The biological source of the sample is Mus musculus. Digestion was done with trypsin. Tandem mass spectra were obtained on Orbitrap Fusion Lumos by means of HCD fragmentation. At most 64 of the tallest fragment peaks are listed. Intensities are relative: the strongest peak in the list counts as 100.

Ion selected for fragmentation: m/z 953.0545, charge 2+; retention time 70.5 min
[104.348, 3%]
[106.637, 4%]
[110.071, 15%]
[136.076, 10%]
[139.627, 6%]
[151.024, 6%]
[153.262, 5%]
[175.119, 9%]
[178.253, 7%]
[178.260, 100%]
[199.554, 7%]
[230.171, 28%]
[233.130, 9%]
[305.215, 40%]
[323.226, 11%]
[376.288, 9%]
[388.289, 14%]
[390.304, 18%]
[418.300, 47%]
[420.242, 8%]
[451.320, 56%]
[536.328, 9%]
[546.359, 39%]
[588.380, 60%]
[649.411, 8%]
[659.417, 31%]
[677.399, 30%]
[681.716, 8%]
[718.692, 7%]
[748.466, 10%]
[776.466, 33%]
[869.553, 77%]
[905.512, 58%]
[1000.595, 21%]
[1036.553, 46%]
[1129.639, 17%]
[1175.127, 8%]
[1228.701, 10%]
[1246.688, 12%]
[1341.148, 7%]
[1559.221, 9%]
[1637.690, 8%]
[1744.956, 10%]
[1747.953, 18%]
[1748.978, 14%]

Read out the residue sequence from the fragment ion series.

Precursor: m/z 953.0545; charge: 2+; neutral mass: 1904.094 Da.

y ions in order from the C-terminus, measured from water plus a proton (19.018):
y1 451.320: +432.302 = K(+304.21)
y2 588.380: +137.060 = H
y3 659.417: +71.037 = A
y5 869.553: +210.136 = a gap (could be L/I + P, in either order)
y6 1000.595: +131.042 = M
y7 1129.639: +129.044 = E
y8 1228.701: +99.062 = V
Taking the last y ion from MH+ leaves 676.40 = residues not identified by this step

b ladder, starting at 1.007 for a proton, read from the N-terminus:
b1 418.300: +417.293 = L/I with the terminal +304.21
b2 546.359: +128.059 = Q
b3 677.399: +131.040 = M
b4 776.466: +99.067 = V
b5 905.512: +129.046 = E
b6 1036.553: +131.041 = M
b8 1246.688: +210.135 = a gap (could be L/I + P, in either order)
Taking water and the last b ion from MH+ leaves 640.40 = residues not identified by this step

Partial sequence: (+304.21)-LQMVEM[gap 210.135]AHK(+304.21). L stands for leucine or isoleucine, which have the same mass.

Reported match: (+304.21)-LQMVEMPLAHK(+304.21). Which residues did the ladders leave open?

210.135 = PL (calculated 210.137)
The whole peptide comes to 1904.087 Da, against 1904.094 measured.

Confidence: high, 99%
Fragment assignments:
immonium H: 110.07
cleaved tag: 305.22
a1: 390.30
b1: 418.30
y1: 451.32
b2: 546.36
y2: 588.38
y3: 659.42
b3: 677.40
b4: 776.47
y5: 869.55
b5: 905.51
y6: 1000.60
b6: 1036.55
y7: 1129.64
y8: 1228.70
b8: 1246.69